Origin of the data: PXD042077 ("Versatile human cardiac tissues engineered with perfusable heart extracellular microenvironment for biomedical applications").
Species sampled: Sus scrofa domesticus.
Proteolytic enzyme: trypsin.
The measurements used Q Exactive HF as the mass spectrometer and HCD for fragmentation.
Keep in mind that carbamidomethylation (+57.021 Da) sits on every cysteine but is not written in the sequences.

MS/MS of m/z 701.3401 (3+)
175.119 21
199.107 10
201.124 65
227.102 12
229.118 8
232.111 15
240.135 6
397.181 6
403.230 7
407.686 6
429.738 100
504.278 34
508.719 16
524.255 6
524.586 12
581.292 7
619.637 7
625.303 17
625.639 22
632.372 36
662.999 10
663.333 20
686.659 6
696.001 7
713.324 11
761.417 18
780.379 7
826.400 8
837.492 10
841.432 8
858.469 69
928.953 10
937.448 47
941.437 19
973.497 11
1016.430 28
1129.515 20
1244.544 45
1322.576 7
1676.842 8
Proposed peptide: DLPNRTEDTSDPEKTVER (0.99)
Mods: none
Precursor mass error: +2.9 ppm
Bonds covered: 11 of 17
Precursor neutral mass: 2100.998 Da
Residues whose order the peaks leave open: P3-E7, T9-S10, V16-E17
Peak labels: y1 175.119; internal-PE-CO 199.107; a2 201.124; internal-PE 227.102; b2 229.118; y3 403.230; y7++ 429.738; y4 504.278; y10++ 581.292; y16+++ 625.303; y16+++ isotope 625.639; y5 632.372; y17+++ 662.999; y17+++ isotope 663.333; internal-PNRTED 713.324; y6 761.417; b7 826.400; y7 858.469; y16++ 937.448; b8 941.437; y8 973.497; b10 1129.515; b11 1244.544